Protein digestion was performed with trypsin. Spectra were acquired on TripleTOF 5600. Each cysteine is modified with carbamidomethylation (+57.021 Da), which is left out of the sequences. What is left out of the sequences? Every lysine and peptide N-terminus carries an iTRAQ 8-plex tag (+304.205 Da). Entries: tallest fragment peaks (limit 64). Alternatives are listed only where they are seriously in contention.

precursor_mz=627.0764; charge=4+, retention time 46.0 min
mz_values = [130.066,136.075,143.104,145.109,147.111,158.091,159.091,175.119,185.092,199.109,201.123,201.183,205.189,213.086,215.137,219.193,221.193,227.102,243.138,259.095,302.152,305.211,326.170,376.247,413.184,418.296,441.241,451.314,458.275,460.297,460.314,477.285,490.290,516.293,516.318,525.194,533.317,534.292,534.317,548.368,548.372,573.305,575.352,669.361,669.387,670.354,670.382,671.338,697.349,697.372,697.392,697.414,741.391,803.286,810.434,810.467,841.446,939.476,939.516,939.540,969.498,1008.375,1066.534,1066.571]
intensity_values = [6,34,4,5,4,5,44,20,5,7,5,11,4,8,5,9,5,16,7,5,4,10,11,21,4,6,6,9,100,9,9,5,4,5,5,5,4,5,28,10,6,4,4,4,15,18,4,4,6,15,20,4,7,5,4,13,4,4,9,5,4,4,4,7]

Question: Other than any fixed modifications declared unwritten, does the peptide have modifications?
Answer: No.

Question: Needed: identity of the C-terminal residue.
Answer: R (arginine).

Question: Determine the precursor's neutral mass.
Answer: In daltons, 2504.276, from (m/z − 1.00728) × 4.

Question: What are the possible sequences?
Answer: ATGYLELSNWPEVAPDPSVR
Probability: 99%

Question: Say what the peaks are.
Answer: y4+ (458.275); Imm-W (159.091); Imm-Y (136.075); b3+ (534.317); b1+ (376.247); b4+ (697.392); y1+ (175.119); y6+ (670.354); int(PE) (227.102); a4+ (669.387); b5+ (810.467); int(PEV) (326.170); whole tag (305.211); b6+ (939.516); int(PD) (213.086); int(PE-CO) (199.109); y7+ (741.391); y10+ (1066.571); y4-NH3+ (441.241); b3-H2O+ (516.318); int(PS) (185.092); y1-NH3+ (158.091); int(LS) (201.123); y5+ (573.305); int(WPE) (413.184); y9+ (969.498)